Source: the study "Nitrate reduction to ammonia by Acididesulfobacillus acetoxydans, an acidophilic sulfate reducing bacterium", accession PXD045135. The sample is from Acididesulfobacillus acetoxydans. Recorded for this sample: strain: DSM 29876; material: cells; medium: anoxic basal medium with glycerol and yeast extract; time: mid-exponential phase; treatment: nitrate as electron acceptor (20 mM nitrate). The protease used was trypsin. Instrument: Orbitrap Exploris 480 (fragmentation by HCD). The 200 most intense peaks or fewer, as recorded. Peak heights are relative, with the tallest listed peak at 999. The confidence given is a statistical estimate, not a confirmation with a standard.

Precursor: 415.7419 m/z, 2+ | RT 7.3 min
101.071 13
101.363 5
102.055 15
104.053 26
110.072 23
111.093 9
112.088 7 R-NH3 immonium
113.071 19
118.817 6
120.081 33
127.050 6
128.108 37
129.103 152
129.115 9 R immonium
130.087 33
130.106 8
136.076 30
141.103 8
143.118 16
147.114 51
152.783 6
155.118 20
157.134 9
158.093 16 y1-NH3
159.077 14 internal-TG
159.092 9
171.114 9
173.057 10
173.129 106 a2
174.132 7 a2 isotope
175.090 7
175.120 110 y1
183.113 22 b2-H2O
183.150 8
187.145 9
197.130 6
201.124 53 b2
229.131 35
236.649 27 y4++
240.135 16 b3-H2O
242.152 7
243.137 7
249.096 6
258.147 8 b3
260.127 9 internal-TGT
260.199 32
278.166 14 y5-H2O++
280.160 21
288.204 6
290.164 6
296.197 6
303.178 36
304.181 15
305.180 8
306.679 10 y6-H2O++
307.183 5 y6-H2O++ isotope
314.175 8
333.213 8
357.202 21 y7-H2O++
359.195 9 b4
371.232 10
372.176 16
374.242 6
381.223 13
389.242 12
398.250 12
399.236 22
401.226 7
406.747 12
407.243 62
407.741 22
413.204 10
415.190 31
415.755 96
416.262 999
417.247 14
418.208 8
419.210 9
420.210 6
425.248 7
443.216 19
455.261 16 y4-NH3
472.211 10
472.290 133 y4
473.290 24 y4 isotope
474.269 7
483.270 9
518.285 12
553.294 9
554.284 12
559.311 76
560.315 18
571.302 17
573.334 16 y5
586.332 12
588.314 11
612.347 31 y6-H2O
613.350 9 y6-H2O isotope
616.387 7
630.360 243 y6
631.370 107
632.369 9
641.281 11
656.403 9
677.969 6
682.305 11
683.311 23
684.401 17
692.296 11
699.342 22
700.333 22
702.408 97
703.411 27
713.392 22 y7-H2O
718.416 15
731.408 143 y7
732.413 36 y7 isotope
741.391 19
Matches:
1) VTGTPISR: 98%
PTMs: none
Elemental formula: C35H63N11O12
Monoisotopic mass: 829.4658 Da
Matched intensity: 29%
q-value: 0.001
Taxon: Acididesulfobacillus acetoxydans
Observed mass: 829.469 Da
Order taken from the database: P5-S7